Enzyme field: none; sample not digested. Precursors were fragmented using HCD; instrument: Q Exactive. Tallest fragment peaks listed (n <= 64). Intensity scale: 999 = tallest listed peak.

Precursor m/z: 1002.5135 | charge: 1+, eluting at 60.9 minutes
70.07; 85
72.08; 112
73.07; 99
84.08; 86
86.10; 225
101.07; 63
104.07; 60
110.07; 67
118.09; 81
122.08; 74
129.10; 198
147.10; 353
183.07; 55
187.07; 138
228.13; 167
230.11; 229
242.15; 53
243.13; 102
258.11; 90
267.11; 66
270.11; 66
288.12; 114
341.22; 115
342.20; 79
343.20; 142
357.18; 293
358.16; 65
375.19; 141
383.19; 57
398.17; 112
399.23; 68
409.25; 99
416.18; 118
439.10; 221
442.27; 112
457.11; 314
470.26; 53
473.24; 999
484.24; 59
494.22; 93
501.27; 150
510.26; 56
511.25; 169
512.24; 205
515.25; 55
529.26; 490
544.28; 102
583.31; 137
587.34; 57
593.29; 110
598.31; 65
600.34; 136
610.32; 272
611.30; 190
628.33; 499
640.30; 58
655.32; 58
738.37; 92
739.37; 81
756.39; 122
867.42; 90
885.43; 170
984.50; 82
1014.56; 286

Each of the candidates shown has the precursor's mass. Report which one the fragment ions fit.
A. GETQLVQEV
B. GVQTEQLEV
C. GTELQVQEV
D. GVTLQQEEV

Final answer: A, GETQLVQEV.

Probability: 0.99
Peak assignments:
V immonium: 72.08
L/I immonium: 86.10
Q immonium: 101.07
y(1): 118.09
b(2): 187.07
b(3): 288.12
internal-QLV: 341.22
internal-TQL: 343.20
y(3)-H2O: 357.18
y(3): 375.19
b(4)-H2O: 398.17
b(4): 416.18
internal-TQLV: 442.27
internal-LVQE: 470.26
a(5): 501.27
b(5)-H2O: 511.25
b(5)-NH3: 512.24
b(5): 529.26
y(5): 587.34
a(6): 600.34
b(6)-H2O: 610.32
b(6)-NH3: 611.30
b(6): 628.33
b(7)-H2O: 738.37
b(7)-NH3: 739.37
b(7): 756.39
b(8)-H2O: 867.42
b(8): 885.43
precursor-H2O: 984.50